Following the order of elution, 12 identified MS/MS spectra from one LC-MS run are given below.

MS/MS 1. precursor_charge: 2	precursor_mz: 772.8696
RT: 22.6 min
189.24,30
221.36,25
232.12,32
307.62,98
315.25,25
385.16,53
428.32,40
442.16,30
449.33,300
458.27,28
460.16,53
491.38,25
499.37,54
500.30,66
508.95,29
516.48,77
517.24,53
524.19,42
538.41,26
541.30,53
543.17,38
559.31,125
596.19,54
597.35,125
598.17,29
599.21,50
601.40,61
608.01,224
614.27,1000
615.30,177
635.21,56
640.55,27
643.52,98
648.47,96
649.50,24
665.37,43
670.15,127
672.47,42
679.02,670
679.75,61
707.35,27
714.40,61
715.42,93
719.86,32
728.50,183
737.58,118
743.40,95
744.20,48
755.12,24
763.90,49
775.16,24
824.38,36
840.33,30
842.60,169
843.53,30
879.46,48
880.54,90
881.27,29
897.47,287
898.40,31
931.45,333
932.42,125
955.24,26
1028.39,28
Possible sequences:
* RRDADPADTSEAAVA (high, 99%)
Molecular formula: C61H101N21O26
Monoisotopic mass: 1543.7227 Da
Share of listed intensity explained: 62%
Taxon: Methylorubrum extorquens
Peak assignments:
189.24,30 y2+
221.36,25 none
232.12,32 none
307.62,98 none
315.25,25 none
385.16,53 none
428.32,40 b3+
442.16,30 y5-H2O+
449.33,300 b8++
458.27,28 none
460.16,53 y5+
491.38,25 none
499.37,54 b4+
500.30,66 none
508.95,29 none
516.48,77 none
517.24,53 none
524.19,42 none
538.41,26 none
541.30,53 none
543.17,38 none
559.31,125 none
596.19,54 b5-H2O+
597.35,125 b5-NH3+
598.17,29 b5-NH3+ isotope
599.21,50 none
601.40,61 none
608.01,224 none
614.27,1000 b5+
615.30,177 b5+ isotope
635.21,56 none
640.55,27 none
643.52,98 b12++
648.47,96 y7+
649.50,24 y7+ isotope
665.37,43 none
670.15,127 none
672.47,42 none
679.02,670 b13++
679.75,61 none
707.35,27 none
714.40,61 none
715.42,93 none
719.86,32 none
728.50,183 b14++
737.58,118 none
743.40,95 none
744.20,48 none
755.12,24 none
763.90,49 none
775.16,24 none
824.38,36 none
840.33,30 none
842.60,169 none
843.53,30 none
879.46,48 b8-H2O+
880.54,90 b8-NH3+
881.27,29 none
897.47,287 b8+
898.40,31 b8+ isotope
931.45,333 y10+
932.42,125 y10+ isotope
955.24,26 none
1028.39,28 y11-H2O+

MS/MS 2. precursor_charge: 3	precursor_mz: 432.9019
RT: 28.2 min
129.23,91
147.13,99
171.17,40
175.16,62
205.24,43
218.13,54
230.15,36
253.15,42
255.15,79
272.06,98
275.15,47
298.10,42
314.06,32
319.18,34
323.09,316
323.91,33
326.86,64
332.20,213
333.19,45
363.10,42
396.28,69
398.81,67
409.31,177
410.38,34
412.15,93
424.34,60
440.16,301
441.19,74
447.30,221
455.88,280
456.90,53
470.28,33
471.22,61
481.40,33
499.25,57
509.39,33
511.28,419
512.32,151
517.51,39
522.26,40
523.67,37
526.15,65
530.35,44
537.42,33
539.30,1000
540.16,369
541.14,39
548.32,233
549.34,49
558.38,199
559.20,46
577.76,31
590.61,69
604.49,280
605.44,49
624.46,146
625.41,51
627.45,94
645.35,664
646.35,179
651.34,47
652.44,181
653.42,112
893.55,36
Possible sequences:
* DRPAVLPTDGGAK (high, 99%)
Molecular formula: C55H93N17O19
Monoisotopic mass: 1295.6834 Da
Share of listed intensity explained: 65%
Peak assignments:
129.23,91 none
147.13,99 y1+
171.17,40 none
175.16,62 none
205.24,43 none
218.13,54 y2+
230.15,36 none
253.15,42 none
255.15,79 b2-NH3+
272.06,98 b2+
275.15,47 y3+
298.10,42 none
314.06,32 none
319.18,34 none
323.09,316 y7++
323.91,33 none
326.86,64 b6++
332.20,213 y4+
333.19,45 none
363.10,42 none
396.28,69 none
398.81,67 none
409.31,177 none
410.38,34 none
412.15,93 a4+
424.34,60 none
440.16,301 b4+
441.19,74 b4+ isotope
447.30,221 y5+
455.88,280 y10-H2O++
456.90,53 none
470.28,33 none
471.22,61 none
481.40,33 none
499.25,57 none
509.39,33 none
511.28,419 a5+ or b10++
512.32,151 none
517.51,39 none
522.26,40 b5-NH3+
523.67,37 none
526.15,65 none
530.35,44 none
537.42,33 none
539.30,1000 b5+
540.16,369 b5+ isotope
541.14,39 none
548.32,233 y6+
549.34,49 y6+ isotope
558.38,199 none
559.20,46 none
577.76,31 none
590.61,69 none
604.49,280 none
605.44,49 none
624.46,146 none
625.41,51 none
627.45,94 none
645.35,664 y7+
646.35,179 y7+ isotope
651.34,47 none
652.44,181 b6+
653.42,112 none
893.55,36 none

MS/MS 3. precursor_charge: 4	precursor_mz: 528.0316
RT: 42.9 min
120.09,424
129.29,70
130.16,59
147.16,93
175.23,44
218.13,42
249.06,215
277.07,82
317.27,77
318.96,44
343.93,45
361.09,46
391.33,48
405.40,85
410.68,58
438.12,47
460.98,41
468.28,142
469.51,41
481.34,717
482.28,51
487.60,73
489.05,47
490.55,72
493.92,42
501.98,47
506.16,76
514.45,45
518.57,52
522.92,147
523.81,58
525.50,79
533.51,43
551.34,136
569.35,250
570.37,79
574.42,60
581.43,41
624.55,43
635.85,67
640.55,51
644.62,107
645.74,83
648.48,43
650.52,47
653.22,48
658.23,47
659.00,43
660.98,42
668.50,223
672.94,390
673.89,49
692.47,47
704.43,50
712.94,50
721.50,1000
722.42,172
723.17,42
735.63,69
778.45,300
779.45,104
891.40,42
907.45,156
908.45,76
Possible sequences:
* RVPDTVPGGADETEVAALRR (high, 99%)
Molecular formula: C88H149N29O31
Monoisotopic mass: 2108.0974 Da
Share of listed intensity explained: 46%
Taxon: Methylorubrum extorquens
Peak assignments:
120.09,424 none
129.29,70 none
130.16,59 none
147.16,93 none
175.23,44 y1+
218.13,42 none
249.06,215 none
277.07,82 none
317.27,77 none
318.96,44 none
343.93,45 none
361.09,46 none
391.33,48 none
405.40,85 none
410.68,58 none
438.12,47 none
460.98,41 none
468.28,142 b4+
469.51,41 none
481.34,717 y14+++
482.28,51 none
487.60,73 none
489.05,47 none
490.55,72 none
493.92,42 none
501.98,47 none
506.16,76 none
514.45,45 none
518.57,52 none
522.92,147 y9++
523.81,58 none
525.50,79 none
533.51,43 b11++
551.34,136 b5-H2O+
569.35,250 b5+
570.37,79 b5+ isotope
574.42,60 none
581.43,41 none
624.55,43 none
635.85,67 none
640.55,51 none
644.62,107 y12++
645.74,83 none
648.48,43 b13++
650.52,47 none
653.22,48 none
658.23,47 none
659.00,43 none
660.98,42 none
668.50,223 b6+
672.94,390 y13++
673.89,49 none
692.47,47 none
704.43,50 none
712.94,50 none
721.50,1000 y14++
722.42,172 none
723.17,42 none
735.63,69 none
778.45,300 none
779.45,104 none
891.40,42 none
907.45,156 none
908.45,76 none

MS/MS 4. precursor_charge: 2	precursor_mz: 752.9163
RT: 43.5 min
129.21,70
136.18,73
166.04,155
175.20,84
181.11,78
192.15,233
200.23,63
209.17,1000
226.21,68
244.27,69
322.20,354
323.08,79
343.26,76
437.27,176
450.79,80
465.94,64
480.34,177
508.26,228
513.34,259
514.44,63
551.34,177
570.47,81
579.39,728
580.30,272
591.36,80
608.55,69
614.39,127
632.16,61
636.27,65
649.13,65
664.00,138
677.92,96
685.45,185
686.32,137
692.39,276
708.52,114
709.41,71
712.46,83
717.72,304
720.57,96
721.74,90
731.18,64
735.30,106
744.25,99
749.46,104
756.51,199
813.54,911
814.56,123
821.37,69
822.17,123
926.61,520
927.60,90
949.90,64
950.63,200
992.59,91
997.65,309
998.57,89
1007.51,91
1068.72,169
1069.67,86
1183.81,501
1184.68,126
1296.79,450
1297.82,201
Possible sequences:
* AHLDAALGAATPIQR (high, 99%)
Molecular formula: C65H109N21O20
Monoisotopic mass: 1503.8158 Da
Share of listed intensity explained: 77%
Peak assignments:
129.21,70 none
136.18,73 none
166.04,155 none
175.20,84 y1+
181.11,78 a2+
192.15,233 b2-NH3+
200.23,63 none
209.17,1000 b2+
226.21,68 none
244.27,69 none
322.20,354 b3+
323.08,79 none
343.26,76 none
437.27,176 b4+
450.79,80 none
465.94,64 none
480.34,177 a5+
508.26,228 b5+
513.34,259 y4+
514.44,63 y4+ isotope
551.34,177 a6+
570.47,81 none
579.39,728 b6+
580.30,272 b6+ isotope
591.36,80 none
608.55,69 none
614.39,127 y5+
632.16,61 none
636.27,65 none
649.13,65 y13++
664.00,138 none
677.92,96 none
685.45,185 y6+
686.32,137 none
692.39,276 b7+
708.52,114 y14-H2O++
709.41,71 none
712.46,83 none
717.72,304 y14++
720.57,96 none
721.74,90 none
731.18,64 none
735.30,106 none
744.25,99 prec-H2O++
749.46,104 b8+
756.51,199 y7+
813.54,911 y8+
814.56,123 y8+ isotope
821.37,69 none
822.17,123 none
926.61,520 y9+
927.60,90 y9+ isotope
949.90,64 none
950.63,200 none
992.59,91 b11+
997.65,309 y10+
998.57,89 y10+ isotope
1007.51,91 none
1068.72,169 y11+
1069.67,86 y11+ isotope
1183.81,501 y12+
1184.68,126 none
1296.79,450 y13+
1297.82,201 y13+ isotope

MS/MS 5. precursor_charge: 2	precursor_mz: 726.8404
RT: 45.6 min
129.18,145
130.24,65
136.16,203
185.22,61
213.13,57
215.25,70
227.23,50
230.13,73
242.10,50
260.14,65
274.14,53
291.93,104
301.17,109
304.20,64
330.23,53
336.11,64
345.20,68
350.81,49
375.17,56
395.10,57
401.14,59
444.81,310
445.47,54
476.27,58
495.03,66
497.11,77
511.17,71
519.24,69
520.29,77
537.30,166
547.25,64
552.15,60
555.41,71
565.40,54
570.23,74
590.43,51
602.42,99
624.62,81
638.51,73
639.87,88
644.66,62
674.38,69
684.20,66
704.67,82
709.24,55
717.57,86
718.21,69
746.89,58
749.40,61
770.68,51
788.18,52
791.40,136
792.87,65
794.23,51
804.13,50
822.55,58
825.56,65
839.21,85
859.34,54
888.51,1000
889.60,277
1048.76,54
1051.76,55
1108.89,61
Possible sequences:
* AASDGYPPYNIER (high, 99%)
Molecular formula: C64H93N17O22
Monoisotopic mass: 1451.6681 Da
Share of listed intensity explained: 42%
Taxon: Methylorubrum extorquens
Peak assignments:
129.18,145 none
130.24,65 none
136.16,203 immonium Y
185.22,61 none
213.13,57 none
215.25,70 none
227.23,50 none
230.13,73 b3+
242.10,50 none
260.14,65 none
274.14,53 none
291.93,104 none
301.17,109 none
304.20,64 y2+
330.23,53 none
336.11,64 none
345.20,68 b4+
350.81,49 none
375.17,56 none
395.10,57 none
401.14,59 none
444.81,310 y7++
445.47,54 none
476.27,58 none
495.03,66 none
497.11,77 none
511.17,71 none
519.24,69 none
520.29,77 none
537.30,166 a6+
547.25,64 b6-H2O+
552.15,60 none
555.41,71 none
565.40,54 b6+
570.23,74 none
590.43,51 none
602.42,99 none
624.62,81 none
638.51,73 none
639.87,88 none
644.66,62 none
674.38,69 none
684.20,66 none
704.67,82 none
709.24,55 none
717.57,86 prec-H2O++
718.21,69 none
746.89,58 none
749.40,61 none
770.68,51 none
788.18,52 none
791.40,136 y6+
792.87,65 none
794.23,51 none
804.13,50 none
822.55,58 none
825.56,65 none
839.21,85 none
859.34,54 none
888.51,1000 y7+
889.60,277 y7+ isotope
1048.76,54 none
1051.76,55 none
1108.89,61 none

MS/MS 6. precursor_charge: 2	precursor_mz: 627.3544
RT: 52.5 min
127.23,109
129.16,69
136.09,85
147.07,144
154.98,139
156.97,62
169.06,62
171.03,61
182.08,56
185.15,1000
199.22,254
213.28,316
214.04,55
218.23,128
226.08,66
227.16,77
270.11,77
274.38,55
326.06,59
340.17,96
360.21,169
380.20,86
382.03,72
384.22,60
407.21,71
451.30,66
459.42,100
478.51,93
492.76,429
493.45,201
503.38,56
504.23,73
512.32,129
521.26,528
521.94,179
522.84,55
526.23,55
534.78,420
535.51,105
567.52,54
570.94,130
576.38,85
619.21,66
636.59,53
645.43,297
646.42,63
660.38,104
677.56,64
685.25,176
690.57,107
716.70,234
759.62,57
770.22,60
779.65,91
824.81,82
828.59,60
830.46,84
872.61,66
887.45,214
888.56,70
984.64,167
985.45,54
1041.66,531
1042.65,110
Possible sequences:
* IVGPGNAWVAAAK (high, 99%)
Molecular formula: C58H92N16O15
Monoisotopic mass: 1252.6928 Da
Share of listed intensity explained: 52%
Taxon: Methylorubrum extorquens
Peak assignments:
127.23,109 none
129.16,69 y1-H2O+
136.09,85 none
147.07,144 y1+
154.98,139 none
156.97,62 none
169.06,62 none
171.03,61 none
182.08,56 none
185.15,1000 a2+
199.22,254 none
213.28,316 b2+
214.04,55 none
218.23,128 y2+
226.08,66 none
227.16,77 none
270.11,77 b3+
274.38,55 none
326.06,59 none
340.17,96 none
360.21,169 y4+
380.20,86 none
382.03,72 none
384.22,60 none
407.21,71 none
451.30,66 none
459.42,100 y5+
478.51,93 none
492.76,429 y10++
493.45,201 none
503.38,56 none
504.23,73 none
512.32,129 none
521.26,528 y11++
521.94,179 none
522.84,55 none
526.23,55 none
534.78,420 none
535.51,105 none
567.52,54 none
570.94,130 y12++
576.38,85 none
619.21,66 none
636.59,53 none
645.43,297 y6+
646.42,63 y6+ isotope
660.38,104 none
677.56,64 none
685.25,176 none
690.57,107 none
716.70,234 none
759.62,57 none
770.22,60 none
779.65,91 none
824.81,82 none
828.59,60 none
830.46,84 y8+
872.61,66 none
887.45,214 y9+
888.56,70 y9+ isotope
984.64,167 y10+
985.45,54 y10+ isotope
1041.66,531 y11+
1042.65,110 y11+ isotope

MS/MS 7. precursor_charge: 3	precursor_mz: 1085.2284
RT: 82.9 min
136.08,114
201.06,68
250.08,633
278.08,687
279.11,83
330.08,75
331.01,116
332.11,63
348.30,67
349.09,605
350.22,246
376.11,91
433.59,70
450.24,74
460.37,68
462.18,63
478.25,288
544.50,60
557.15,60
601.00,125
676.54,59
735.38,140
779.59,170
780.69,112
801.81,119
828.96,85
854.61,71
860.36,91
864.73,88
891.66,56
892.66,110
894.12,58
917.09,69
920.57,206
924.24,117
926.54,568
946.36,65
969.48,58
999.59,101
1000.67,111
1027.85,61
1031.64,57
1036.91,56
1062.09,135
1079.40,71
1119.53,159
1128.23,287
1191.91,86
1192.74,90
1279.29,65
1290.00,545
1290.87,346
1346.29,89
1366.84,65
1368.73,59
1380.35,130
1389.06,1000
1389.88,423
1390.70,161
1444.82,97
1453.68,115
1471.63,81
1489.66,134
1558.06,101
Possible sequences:
* NYAEPTPVQQAVLDAVPERDLLVSAQTGSGK (fairly high, 90%)
Molecular formula: C141H229N39O49
Monoisotopic mass: 3252.6626 Da
Share of listed intensity explained: 56%
Peak assignments:
136.08,114 immonium Y
201.06,68 none
250.08,633 a2+
278.08,687 b2+
279.11,83 none
330.08,75 y4-H2O+
331.01,116 b3-H2O+ or y4-NH3+
332.11,63 none
348.30,67 y4+
349.09,605 b3+
350.22,246 none
376.11,91 none
433.59,70 none
450.24,74 a4+
460.37,68 none
462.18,63 none
478.25,288 b4+
544.50,60 none
557.15,60 b5-H2O+
601.00,125 none
676.54,59 none
735.38,140 y8+
779.59,170 y15++
780.69,112 none
801.81,119 none
828.96,85 y16++
854.61,71 none
860.36,91 y25+++
864.73,88 y17++
891.66,56 none
892.66,110 none
894.12,58 y26+++
917.09,69 none
920.57,206 none
924.24,117 none
926.54,568 y27+++
946.36,65 none
969.48,58 none
999.59,101 none
1000.67,111 b9+
1027.85,61 y20++
1031.64,57 none
1036.91,56 none
1062.09,135 none
1079.40,71 prec-H2O+++
1119.53,159 none
1128.23,287 none
1191.91,86 y23++
1192.74,90 none
1279.29,65 none
1290.00,545 y25++
1290.87,346 none
1346.29,89 none
1366.84,65 none
1368.73,59 none
1380.35,130 none
1389.06,1000 y27++
1389.88,423 none
1390.70,161 none
1444.82,97 none
1453.68,115 b27++ or y28++
1471.63,81 none
1489.66,134 none
1558.06,101 none

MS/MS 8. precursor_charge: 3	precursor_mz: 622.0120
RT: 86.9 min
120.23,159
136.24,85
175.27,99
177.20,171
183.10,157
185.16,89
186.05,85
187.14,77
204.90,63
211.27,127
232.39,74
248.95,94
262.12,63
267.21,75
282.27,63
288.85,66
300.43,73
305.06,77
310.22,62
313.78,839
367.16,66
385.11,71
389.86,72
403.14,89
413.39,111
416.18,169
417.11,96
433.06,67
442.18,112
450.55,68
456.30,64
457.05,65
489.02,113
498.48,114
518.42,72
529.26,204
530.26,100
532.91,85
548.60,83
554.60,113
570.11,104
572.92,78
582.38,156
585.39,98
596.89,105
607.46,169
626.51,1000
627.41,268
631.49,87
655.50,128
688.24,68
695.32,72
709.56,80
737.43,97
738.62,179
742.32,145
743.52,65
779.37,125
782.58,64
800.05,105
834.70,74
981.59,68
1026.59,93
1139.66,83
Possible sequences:
* GEGVGIELPETGVPLAIGR (high, 99%)
Molecular formula: C82H138N22O27
Monoisotopic mass: 1863.0102 Da
Share of listed intensity explained: 38%
Peak assignments:
120.23,159 none
136.24,85 none
175.27,99 y1+
177.20,171 none
183.10,157 none
185.16,89 none
186.05,85 none
187.14,77 none
204.90,63 none
211.27,127 none
232.39,74 none
248.95,94 none
262.12,63 none
267.21,75 none
282.27,63 none
288.85,66 none
300.43,73 none
305.06,77 none
310.22,62 none
313.78,839 y6++
367.16,66 none
385.11,71 none
389.86,72 none
403.14,89 none
413.39,111 none
416.18,169 y4+
417.11,96 none
433.06,67 none
442.18,112 y9++
450.55,68 none
456.30,64 none
457.05,65 none
489.02,113 none
498.48,114 none
518.42,72 none
529.26,204 y5+
530.26,100 none
532.91,85 b11-H2O++
548.60,83 none
554.60,113 none
570.11,104 none
572.92,78 none
582.38,156 none
585.39,98 none
596.89,105 none
607.46,169 none
626.51,1000 y6+
627.41,268 y6+ isotope
631.49,87 none
655.50,128 none
688.24,68 none
695.32,72 none
709.56,80 none
737.43,97 b8-H2O+
738.62,179 none
742.32,145 none
743.52,65 none
779.37,125 none
782.58,64 y8+
800.05,105 none
834.70,74 none
981.59,68 b10+
1026.59,93 none
1139.66,83 b12+

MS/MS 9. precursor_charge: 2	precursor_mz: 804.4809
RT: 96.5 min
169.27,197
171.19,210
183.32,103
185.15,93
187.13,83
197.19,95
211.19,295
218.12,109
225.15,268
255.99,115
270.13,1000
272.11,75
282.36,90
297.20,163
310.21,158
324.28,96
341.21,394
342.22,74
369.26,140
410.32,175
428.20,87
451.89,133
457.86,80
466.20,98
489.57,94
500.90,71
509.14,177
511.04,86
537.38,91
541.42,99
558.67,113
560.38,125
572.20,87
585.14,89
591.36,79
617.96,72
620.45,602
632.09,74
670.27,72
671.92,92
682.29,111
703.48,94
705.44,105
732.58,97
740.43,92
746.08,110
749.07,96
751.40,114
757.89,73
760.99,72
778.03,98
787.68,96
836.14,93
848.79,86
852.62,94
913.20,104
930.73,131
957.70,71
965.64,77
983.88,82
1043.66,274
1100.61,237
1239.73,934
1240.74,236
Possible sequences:
* IGVVPVINLEWIQK (high, 99%)
Molecular formula: C77H126N18O19
Monoisotopic mass: 1606.9447 Da
Share of listed intensity explained: 42%
Peak assignments:
169.27,197 none
171.19,210 b2+
183.32,103 none
185.15,93 none
187.13,83 none
197.19,95 none
211.19,295 none
218.12,109 none
225.15,268 none
255.99,115 none
270.13,1000 b3+
272.11,75 none
282.36,90 none
297.20,163 none
310.21,158 none
324.28,96 none
341.21,394 a4+
342.22,74 none
369.26,140 b4+
410.32,175 none
428.20,87 none
451.89,133 none
457.86,80 none
466.20,98 b5+ or y7++
489.57,94 none
500.90,71 none
509.14,177 none
511.04,86 none
537.38,91 a6+
541.42,99 none
558.67,113 none
560.38,125 none
572.20,87 none
585.14,89 none
591.36,79 none
617.96,72 none
620.45,602 y10++
632.09,74 none
670.27,72 y11++
671.92,92 none
682.29,111 none
703.48,94 y5+
705.44,105 none
732.58,97 none
740.43,92 none
746.08,110 none
749.07,96 none
751.40,114 none
757.89,73 none
760.99,72 none
778.03,98 none
787.68,96 none
836.14,93 none
848.79,86 none
852.62,94 none
913.20,104 none
930.73,131 none
957.70,71 none
965.64,77 none
983.88,82 none
1043.66,274 y8+
1100.61,237 none
1239.73,934 y10+
1240.74,236 y10+ isotope

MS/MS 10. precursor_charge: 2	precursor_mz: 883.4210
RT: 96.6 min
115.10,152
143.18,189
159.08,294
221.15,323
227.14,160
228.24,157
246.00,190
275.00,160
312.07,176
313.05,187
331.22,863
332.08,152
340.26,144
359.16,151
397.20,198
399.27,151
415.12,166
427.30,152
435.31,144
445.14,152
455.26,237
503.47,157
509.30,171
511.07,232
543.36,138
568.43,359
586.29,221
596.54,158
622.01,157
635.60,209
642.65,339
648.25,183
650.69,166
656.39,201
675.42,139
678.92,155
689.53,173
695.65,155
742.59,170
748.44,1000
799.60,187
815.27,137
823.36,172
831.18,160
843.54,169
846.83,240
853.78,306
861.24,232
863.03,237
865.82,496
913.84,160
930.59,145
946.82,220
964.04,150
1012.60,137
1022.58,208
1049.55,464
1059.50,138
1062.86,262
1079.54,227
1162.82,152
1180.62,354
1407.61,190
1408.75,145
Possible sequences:
* MGGIGGLMGMLPGMGQMK (fairly high, 90%)
Molecular formula: C73H128N20O20S5
Monoisotopic mass: 1764.8217 Da
Share of listed intensity explained: 33%
Taxon: Methylorubrum extorquens
Peak assignments:
115.10,152 none
143.18,189 none
159.08,294 none
221.15,323 none
227.14,160 none
228.24,157 none
246.00,190 b3+
275.00,160 none
312.07,176 none
313.05,187 none
331.22,863 a4+
332.08,152 none
340.26,144 none
359.16,151 b4+
397.20,198 none
399.27,151 none
415.12,166 none
427.30,152 none
435.31,144 none
445.14,152 a6+ or y4-H2O+
455.26,237 b6-H2O+
503.47,157 none
509.30,171 none
511.07,232 none
543.36,138 none
568.43,359 b7-H2O+
586.29,221 b7+
596.54,158 none
622.01,157 none
635.60,209 none
642.65,339 none
648.25,183 none
650.69,166 none
656.39,201 none
675.42,139 none
678.92,155 none
689.53,173 none
695.65,155 none
742.59,170 none
748.44,1000 y7+
799.60,187 none
815.27,137 none
823.36,172 none
831.18,160 none
843.54,169 y8-H2O+
846.83,240 none
853.78,306 none
861.24,232 y8+
863.03,237 none
865.82,496 none
913.84,160 none
930.59,145 none
946.82,220 none
964.04,150 none
1012.60,137 none
1022.58,208 none
1049.55,464 y10+
1059.50,138 none
1062.86,262 none
1079.54,227 none
1162.82,152 none
1180.62,354 y11+
1407.61,190 y14+
1408.75,145 y14+ isotope

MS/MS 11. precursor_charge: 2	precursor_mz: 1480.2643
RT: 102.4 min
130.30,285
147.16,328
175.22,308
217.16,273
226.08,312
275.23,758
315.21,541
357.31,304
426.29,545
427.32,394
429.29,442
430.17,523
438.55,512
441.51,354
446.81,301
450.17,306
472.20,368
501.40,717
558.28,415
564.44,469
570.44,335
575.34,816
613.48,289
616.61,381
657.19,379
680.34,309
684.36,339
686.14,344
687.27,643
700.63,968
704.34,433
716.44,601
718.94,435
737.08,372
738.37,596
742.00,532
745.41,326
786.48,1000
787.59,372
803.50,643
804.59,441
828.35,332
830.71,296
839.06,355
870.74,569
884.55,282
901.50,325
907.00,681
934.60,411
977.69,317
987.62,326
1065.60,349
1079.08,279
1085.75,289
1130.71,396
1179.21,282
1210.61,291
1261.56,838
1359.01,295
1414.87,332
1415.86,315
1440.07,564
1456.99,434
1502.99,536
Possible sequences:
* AENLFEVMGPATVVSGGSGANTAVGAALLGAK (fairly high, 90%)
Molecular formula: C128H211N35O43S
Monoisotopic mass: 2958.5121 Da
Share of listed intensity explained: 28%
Taxon: Methylorubrum extorquens
Peak assignments:
130.30,285 none
147.16,328 y1+
175.22,308 none
217.16,273 none
226.08,312 none
275.23,758 y3+
315.21,541 b3+
357.31,304 none
426.29,545 none
427.32,394 none
429.29,442 none
430.17,523 none
438.55,512 none
441.51,354 none
446.81,301 none
450.17,306 none
472.20,368 none
501.40,717 y5+
558.28,415 b5-NH3+
564.44,469 none
570.44,335 none
575.34,816 b5+
613.48,289 none
616.61,381 none
657.19,379 none
680.34,309 none
684.36,339 none
686.14,344 none
687.27,643 none
700.63,968 y8+
704.34,433 b6+
716.44,601 none
718.94,435 none
737.08,372 none
738.37,596 none
742.00,532 none
745.41,326 none
786.48,1000 none
787.59,372 none
803.50,643 b7+
804.59,441 none
828.35,332 none
830.71,296 none
839.06,355 none
870.74,569 y10+
884.55,282 none
901.50,325 none
907.00,681 none
934.60,411 b8+
977.69,317 none
987.62,326 none
1065.60,349 none
1079.08,279 y25++
1085.75,289 y12+
1130.71,396 none
1179.21,282 none
1210.61,291 none
1261.56,838 none
1359.01,295 none
1414.87,332 y17+
1415.86,315 y17+ isotope
1440.07,564 none
1456.99,434 none
1502.99,536 none

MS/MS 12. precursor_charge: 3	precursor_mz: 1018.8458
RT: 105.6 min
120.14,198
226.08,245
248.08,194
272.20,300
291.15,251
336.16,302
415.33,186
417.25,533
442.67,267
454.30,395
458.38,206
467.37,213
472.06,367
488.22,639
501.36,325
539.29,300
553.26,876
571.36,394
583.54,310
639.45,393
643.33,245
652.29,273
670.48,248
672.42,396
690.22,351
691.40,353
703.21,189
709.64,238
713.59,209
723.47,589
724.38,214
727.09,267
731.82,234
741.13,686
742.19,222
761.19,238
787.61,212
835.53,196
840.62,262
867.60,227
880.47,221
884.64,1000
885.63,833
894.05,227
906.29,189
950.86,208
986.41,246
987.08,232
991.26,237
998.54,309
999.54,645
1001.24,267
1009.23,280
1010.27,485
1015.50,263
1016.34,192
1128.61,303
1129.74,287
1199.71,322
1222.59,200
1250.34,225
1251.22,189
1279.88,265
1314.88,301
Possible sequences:
* VTVDGVVAVVDGPAVAAGMFAEDPDALANQR (high, 99%)
Molecular formula: C132H212N36O45S
Monoisotopic mass: 3053.5128 Da
Share of listed intensity explained: 46%
Peak assignments:
120.14,198 immonium F
226.08,245 none
248.08,194 none
272.20,300 a3+
291.15,251 none
336.16,302 none
415.33,186 b4+
417.25,533 y3+
442.67,267 none
454.30,395 b5-H2O+
458.38,206 none
467.37,213 none
472.06,367 b5+
488.22,639 y4+
501.36,325 none
539.29,300 none
553.26,876 b6-H2O+
571.36,394 b6+
583.54,310 none
639.45,393 none
643.33,245 none
652.29,273 b7-H2O+
670.48,248 b7+
672.42,396 y6+
690.22,351 b15++
691.40,353 none
703.21,189 none
709.64,238 none
713.59,209 none
723.47,589 b8-H2O+
724.38,214 b8-H2O+ isotope
727.09,267 none
731.82,234 none
741.13,686 none
742.19,222 none
761.19,238 b17++
787.61,212 y7+
835.53,196 none
840.62,262 b9+
867.60,227 none
880.47,221 none
884.64,1000 y8+
885.63,833 none
894.05,227 none
906.29,189 none
950.86,208 none
986.41,246 none
987.08,232 none
991.26,237 none
998.54,309 none
999.54,645 y9+
1001.24,267 y20++
1009.23,280 none
1010.27,485 none
1015.50,263 none
1016.34,192 none
1128.61,303 y10+
1129.74,287 none
1199.71,322 y11+
1222.59,200 none
1250.34,225 none
1251.22,189 none
1279.88,265 b14+
1314.88,301 none

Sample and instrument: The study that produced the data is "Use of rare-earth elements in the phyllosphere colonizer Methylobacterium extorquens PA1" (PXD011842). The origin of the sample is Methylorubrum extorquens PA1. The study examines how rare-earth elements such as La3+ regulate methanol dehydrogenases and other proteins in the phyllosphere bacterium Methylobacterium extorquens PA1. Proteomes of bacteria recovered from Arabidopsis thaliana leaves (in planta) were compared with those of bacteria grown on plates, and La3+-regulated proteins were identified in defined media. Experimental condition: strain: PA1; material: bacterial cells. The sample was digested using trypsin. MS2 spectra: HCD, acquired on Orbitrap Fusion. Low-resolution MS/MS; allow 0.5 m/z on fragment masses.